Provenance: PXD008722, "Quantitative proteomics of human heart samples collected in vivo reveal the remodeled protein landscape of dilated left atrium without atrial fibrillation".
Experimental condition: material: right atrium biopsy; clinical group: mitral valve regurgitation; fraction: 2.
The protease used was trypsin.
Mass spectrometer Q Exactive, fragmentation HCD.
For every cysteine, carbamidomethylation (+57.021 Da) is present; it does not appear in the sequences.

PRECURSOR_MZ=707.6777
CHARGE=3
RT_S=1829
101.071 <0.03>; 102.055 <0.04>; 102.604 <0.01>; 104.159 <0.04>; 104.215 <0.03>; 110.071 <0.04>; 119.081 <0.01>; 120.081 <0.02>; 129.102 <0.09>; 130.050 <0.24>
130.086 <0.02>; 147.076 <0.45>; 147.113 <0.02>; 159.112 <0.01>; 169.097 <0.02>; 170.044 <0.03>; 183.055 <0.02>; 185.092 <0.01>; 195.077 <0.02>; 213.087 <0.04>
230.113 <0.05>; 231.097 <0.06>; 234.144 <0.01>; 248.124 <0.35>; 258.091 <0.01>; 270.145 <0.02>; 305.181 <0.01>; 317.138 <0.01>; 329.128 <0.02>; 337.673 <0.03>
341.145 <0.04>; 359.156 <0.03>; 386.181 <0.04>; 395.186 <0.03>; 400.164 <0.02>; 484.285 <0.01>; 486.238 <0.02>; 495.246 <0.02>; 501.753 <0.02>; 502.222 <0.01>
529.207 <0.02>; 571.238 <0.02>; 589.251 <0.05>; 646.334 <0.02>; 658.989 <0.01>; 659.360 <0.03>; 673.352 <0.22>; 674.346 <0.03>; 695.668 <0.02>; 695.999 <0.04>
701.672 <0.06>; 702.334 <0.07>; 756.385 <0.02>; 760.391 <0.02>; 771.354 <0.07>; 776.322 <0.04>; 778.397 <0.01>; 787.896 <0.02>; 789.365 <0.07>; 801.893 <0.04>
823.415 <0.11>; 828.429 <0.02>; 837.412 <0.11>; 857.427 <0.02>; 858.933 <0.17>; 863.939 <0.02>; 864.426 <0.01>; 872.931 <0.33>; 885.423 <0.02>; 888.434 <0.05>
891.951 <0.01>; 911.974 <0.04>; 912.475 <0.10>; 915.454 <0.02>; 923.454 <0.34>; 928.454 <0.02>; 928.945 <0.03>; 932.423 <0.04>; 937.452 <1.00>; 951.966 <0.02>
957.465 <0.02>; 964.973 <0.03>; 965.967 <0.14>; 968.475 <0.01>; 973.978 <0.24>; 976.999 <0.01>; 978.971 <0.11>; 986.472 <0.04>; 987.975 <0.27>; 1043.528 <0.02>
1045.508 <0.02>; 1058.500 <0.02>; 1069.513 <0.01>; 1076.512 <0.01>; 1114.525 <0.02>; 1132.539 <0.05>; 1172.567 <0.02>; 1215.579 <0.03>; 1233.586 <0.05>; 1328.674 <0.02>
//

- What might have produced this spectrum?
  CRGQSISVTSIRPCAAETQ
P(correct): 99%

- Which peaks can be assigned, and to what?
  147.076 [y1+], 248.124 [y2+], 776.322 [y7+], 932.423 [y8+], 1045.508 [y9+], 1132.539 [y10+], 1233.586 [y11+], 317.138 [b2+], 502.222 [b4+], 589.251 [b5+], 702.334 [b6+], 789.365 [b7+], 395.186 [b7++], 888.434 [b8+], 495.246 [b9++], 1076.512 [b10+], 673.352 [b12++], 801.893 [b14++], 837.412 [b15++], 872.931 [b16++], 937.452 [b17++], 987.975 [b18++], 130.050 [y1-NH3+], 230.113 [y2-H2O+], 231.097 [y2-NH3+], 359.156 [y3-H2O+], 1114.525 [y10-H2O+], 1215.579 [y11-H2O+], 571.238 [b5-H2O+], 771.354 [b7-H2O+], 386.181 [b7-H2O++], 486.238 [b9-H2O++], 1058.500 [b10-H2O+], 1172.567 [b11-NH3+], 1328.674 [b12-NH3+], 864.426 [b16-NH3++], 928.454 [b17-H2O++], 928.945 [b17-NH3++], 978.971 [b18-H2O++], 701.672 [parent-H2O+++], 258.091 [int PC], 329.128 [int PCA], 400.164 [int PCAA], 529.207 [int PCAAE], 101.071 [imm(Q)], 102.055 [imm(E)]